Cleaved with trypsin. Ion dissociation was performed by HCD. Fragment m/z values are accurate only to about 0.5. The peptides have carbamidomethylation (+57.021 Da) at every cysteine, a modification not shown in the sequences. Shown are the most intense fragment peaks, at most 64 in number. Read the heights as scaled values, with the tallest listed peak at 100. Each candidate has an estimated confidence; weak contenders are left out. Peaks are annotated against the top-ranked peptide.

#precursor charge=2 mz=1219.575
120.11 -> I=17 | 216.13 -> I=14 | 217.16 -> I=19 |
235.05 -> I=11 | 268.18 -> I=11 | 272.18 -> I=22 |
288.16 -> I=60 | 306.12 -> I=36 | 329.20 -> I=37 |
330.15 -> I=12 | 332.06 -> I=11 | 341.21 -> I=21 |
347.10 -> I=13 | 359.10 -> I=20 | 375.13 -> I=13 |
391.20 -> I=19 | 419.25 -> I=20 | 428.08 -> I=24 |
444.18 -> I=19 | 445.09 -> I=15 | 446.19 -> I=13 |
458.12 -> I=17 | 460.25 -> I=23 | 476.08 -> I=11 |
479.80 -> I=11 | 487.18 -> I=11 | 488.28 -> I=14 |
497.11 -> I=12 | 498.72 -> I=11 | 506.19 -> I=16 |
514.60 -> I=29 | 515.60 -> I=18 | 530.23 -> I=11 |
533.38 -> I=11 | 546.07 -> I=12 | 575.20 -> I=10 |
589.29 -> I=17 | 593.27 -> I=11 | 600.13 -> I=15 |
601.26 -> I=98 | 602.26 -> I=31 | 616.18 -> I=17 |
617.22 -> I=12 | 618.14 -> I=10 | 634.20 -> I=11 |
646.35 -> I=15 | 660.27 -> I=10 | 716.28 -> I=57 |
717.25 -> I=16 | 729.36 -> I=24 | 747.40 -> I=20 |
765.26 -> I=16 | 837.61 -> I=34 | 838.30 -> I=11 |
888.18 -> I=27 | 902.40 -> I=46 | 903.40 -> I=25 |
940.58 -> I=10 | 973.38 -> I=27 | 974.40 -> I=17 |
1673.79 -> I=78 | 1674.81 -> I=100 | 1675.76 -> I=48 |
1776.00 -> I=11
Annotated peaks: y2 at 272.18; y3 at 329.20; y6 at 601.26; y7 at 716.28; y8 at 902.40; y9 at 973.38; y15 at 1673.79; y15^2 at 837.61; y16^2 at 888.18; b2 at 235.05; b3 at 306.12; b4 at 419.25; b5 at 506.19; b6 at 593.27; b8 at 765.26; y13-H2O^2 at 729.36; b2-H2O at 217.16; b3-H2O at 288.16; b5-H2O at 488.28; b6-H2O at 575.20; b7-H2O at 646.35; b8-H2O at 747.40; a4 at 391.20; y6 iso1 at 602.26; y7 iso1 at 717.25; y8 iso1 at 903.40; y9 iso1 at 974.40; y15 iso1 at 1674.81
Suggested sequence: FSALSSATPTSTQWAWDSGQGPR
Estimated probability: 0.99
Molecular formula: C107H156N30O36
Intensity explained: 62%
Bonds covered: 13 of 22
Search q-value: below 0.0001
Order not shown by the fragments: F1-S2, P9-W14, S18-Q20, P22-R23